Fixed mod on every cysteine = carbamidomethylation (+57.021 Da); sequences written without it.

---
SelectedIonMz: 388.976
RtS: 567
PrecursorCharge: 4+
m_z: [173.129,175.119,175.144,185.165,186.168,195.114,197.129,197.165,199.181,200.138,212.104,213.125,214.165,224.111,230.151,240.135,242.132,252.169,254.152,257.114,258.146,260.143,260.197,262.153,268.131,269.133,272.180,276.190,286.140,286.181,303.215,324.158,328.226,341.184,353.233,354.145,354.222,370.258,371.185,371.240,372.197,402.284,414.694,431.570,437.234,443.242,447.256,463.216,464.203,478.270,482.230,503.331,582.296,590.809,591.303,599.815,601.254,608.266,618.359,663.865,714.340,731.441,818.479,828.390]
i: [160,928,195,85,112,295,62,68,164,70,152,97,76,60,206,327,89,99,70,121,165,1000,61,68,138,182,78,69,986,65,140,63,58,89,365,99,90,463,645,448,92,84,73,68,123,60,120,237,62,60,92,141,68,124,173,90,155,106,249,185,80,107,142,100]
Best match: LLKENHSLDTVKR (high, 99%)
Modified residues: none | Formula: C67H117N21O21 | Monoisotopic mass: 1551.8733 Da | Bond coverage: 10 of 12 | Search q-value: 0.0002
Fragment matches: 175.12 y1+ | 303.22 y2+ | 402.28 y3+ | 503.33 y4+ | 252.17 y4++ | 618.36 y5+ | 731.44 y6+ | 818.48 y7+ | 478.27 y8++ | 599.82 y10++ | 663.87 y11++ | 590.81 y10-H2O++ | 591.30 y10-NH3++ | 199.18 a2+

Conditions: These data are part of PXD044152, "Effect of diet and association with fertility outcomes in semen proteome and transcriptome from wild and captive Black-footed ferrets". Sample origin: Mustela nigripes. The sample: material: semen (pooled by diet group); method: C18 nanoLC 60 min, Orbitrap Exploris 480, data-dependent acquisition. Peptides were produced with trypsin as the protease.